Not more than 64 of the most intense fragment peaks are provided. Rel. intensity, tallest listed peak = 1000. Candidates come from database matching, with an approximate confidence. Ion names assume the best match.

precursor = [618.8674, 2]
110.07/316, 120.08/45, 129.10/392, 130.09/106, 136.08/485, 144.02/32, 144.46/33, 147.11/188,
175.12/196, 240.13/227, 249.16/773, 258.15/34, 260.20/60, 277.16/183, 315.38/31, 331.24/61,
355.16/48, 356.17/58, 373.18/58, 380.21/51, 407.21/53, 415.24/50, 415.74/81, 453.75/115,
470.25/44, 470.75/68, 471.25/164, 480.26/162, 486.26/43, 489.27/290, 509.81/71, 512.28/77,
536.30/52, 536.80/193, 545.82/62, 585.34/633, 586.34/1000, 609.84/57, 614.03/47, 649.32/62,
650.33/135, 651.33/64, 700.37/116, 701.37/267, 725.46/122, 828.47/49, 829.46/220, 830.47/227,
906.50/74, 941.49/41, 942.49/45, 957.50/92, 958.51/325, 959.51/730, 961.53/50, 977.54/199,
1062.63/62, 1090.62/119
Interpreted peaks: Imm-H 110.07, Imm-F 120.08, y1-H2O 129.10, y1-NH3 130.09, y1 147.11, y2 260.20, y3 331.24, b3 356.17, b8++ 453.75, b9-H2O++ 480.26, b9++ 489.27, y9++ 509.81, b4 512.28, b10-H2O++ 536.80, b10++ 545.82, y7 725.46, b8 906.50, b9-H2O 959.51, b9 977.54, a10 1062.63, b10 1090.62
Leading candidate: FAHRPPTVALK (confidence 0.99)
PTMs: none; Molecular formula: C58H93N17O13; Theoretical neutral mass: 1235.7139 Da; Precursor mass error: +5.1 ppm; Cleavages seen: 6 of 10; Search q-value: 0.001; Protein: Fis family transcriptional regulator (C3Y92_08745, A0A4P6HQ31); Location: 124-134; Residues the ladder does not order: F1-A2, P5-V8
Looks chimeric with: YIEKDPALER/2 at m/z 617.33, with y1 175.12, b2 277.16, y5 585.34, b5 649.32, y6 700.37, y7 828.47, y8 957.50

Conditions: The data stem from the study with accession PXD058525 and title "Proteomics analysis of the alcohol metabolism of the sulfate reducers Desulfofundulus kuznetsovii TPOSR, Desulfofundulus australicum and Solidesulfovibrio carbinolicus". The sample: material: cells; genotype: wild type; treatment: electron donor: methanol; dose: 20 mM; medium: sulfate basal medium with cobalt and vitamin B12; time: mid-exponential phase. For digestion, trypsin was used. Peptides were fragmented with HCD and the spectra were recorded on Orbitrap Exploris 480.